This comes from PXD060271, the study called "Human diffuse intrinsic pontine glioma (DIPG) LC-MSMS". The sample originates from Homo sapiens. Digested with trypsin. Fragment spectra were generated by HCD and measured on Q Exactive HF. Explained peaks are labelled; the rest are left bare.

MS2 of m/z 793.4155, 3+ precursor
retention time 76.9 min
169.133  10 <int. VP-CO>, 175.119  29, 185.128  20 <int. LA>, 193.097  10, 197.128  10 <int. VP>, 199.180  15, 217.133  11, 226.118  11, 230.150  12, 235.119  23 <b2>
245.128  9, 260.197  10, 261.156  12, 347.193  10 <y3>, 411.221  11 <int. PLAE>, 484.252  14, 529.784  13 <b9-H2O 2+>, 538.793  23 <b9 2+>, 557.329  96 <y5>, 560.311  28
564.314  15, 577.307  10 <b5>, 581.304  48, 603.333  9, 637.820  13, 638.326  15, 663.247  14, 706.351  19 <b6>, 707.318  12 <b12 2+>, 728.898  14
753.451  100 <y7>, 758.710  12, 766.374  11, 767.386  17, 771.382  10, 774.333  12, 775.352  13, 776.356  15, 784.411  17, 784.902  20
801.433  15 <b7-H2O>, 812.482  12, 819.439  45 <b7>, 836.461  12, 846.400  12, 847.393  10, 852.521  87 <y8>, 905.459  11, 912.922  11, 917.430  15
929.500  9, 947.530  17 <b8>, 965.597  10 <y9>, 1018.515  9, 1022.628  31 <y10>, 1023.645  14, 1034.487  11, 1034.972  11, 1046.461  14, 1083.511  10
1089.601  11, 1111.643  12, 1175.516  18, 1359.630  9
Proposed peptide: HPLTQELKEC[Trioxidation]EGIVPVPLAEK - probable, 85%; or another sequence or form - outside chance, 15%
Modified residues: trioxidation on C10 | Mass error: +2.0 ppm | Matched intensity: 47% | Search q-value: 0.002 | Protein: Small ribosomal subunit protein bS6m (MRPS6, P82932) | Protein positions: 96-116 | Precursor neutral mass: 2377.225 Da | Order not shown by the fragments: H1-P2, L3-Q5, C10-E11, P15-V16, P17-L18, A19-K21